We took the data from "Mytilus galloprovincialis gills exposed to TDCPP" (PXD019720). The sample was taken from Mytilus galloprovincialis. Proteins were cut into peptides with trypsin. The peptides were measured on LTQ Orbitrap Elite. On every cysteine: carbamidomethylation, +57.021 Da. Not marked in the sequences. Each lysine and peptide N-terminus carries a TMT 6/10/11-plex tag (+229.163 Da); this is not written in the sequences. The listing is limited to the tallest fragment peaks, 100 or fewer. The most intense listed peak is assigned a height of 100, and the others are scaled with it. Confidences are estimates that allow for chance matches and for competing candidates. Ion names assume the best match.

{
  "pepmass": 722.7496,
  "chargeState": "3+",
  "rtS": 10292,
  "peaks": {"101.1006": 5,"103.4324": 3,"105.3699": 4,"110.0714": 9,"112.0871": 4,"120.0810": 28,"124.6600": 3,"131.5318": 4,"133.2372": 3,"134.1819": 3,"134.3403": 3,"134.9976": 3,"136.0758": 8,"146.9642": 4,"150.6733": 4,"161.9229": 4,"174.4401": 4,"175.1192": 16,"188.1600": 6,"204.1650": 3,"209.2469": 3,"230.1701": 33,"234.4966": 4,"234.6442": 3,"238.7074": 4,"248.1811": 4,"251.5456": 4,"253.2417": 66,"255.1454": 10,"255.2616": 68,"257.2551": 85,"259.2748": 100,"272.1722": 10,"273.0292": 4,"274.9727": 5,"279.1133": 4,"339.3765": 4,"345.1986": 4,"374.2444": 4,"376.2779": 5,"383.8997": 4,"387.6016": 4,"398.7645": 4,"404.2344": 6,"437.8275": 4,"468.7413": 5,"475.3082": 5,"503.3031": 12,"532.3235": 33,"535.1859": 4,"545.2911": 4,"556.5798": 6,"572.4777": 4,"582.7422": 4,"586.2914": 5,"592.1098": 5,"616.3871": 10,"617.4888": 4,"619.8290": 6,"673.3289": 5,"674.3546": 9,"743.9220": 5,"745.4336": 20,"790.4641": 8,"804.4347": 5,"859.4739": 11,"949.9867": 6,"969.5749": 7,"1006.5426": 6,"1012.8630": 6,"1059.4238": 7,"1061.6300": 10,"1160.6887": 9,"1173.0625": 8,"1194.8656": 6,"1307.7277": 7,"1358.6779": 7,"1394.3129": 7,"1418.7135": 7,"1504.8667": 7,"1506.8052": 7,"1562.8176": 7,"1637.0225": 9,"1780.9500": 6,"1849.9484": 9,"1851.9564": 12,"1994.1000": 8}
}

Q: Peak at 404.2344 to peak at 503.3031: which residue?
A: They sit 99.0687 apart, and that matches valine (V) (residue mass 99.0684).

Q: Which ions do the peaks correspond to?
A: 175.1192 y(1); 272.1722 y(2); 532.3235 y(4); 1061.6300 y(7); 404.2344 b(2); 503.3031 b(3); 616.3871 b(4); 745.4336 b(5); 859.4739 b(6); 1006.5426 b(7); 255.1454 y(2)-17; 475.3082 a(3); 112.0871 Imm-R-17; 120.0810 Imm-F; 230.1701 cleaved tag

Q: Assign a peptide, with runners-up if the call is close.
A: SSVLENFVGKDFLPR [firm]

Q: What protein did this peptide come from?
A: dynamin GTPase (MGAL_10B034037, A0A8B6FL00), residues 46 to 60.

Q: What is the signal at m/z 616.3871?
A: The ion b(4) accounts for m/z 616.3871: the first 4 residues (SSVL), charge 1+.